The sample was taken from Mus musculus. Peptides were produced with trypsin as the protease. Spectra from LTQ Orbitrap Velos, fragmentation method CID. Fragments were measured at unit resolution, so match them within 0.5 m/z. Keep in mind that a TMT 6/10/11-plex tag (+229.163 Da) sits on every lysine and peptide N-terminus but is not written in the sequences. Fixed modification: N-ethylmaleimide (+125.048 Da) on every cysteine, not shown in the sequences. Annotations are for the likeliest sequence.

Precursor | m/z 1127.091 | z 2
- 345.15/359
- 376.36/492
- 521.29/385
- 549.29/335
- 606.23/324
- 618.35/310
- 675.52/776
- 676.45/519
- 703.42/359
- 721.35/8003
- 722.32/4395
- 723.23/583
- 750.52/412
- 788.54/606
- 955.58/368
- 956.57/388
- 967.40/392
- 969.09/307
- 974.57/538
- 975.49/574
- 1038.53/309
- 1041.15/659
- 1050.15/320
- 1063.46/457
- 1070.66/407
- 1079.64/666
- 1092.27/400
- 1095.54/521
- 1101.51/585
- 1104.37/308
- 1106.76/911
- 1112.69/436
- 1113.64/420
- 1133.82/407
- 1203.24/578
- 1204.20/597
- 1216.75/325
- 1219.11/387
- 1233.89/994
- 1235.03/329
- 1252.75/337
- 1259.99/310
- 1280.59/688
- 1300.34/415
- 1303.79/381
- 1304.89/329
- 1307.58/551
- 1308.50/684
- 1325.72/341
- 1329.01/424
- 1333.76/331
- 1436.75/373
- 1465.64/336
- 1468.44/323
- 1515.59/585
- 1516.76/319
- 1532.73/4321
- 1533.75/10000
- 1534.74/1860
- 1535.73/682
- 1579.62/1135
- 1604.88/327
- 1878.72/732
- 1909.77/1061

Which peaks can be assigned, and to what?
y1 +K (376.36), y3 +LE (618.35), y4 +G (675.52), y5 +L (788.54), y6 +W (974.57), y9 +GEF (1307.58), y11 +PQ (1532.73), b1 +D (345.15), b3 +GF (549.29), b4 +G (606.23), b5 +D (721.35), b11 (1465.64), y6-H2O (956.57), y8-NH3 (1233.89), b5-H2O (703.42), a3 (521.29), a8 (975.49), b5 isotope (722.32), y8-NH3 isotope (1235.03)

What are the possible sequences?
DGFGDPQGEFWLGLEK, probability 99%

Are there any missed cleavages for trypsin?
Count: 0.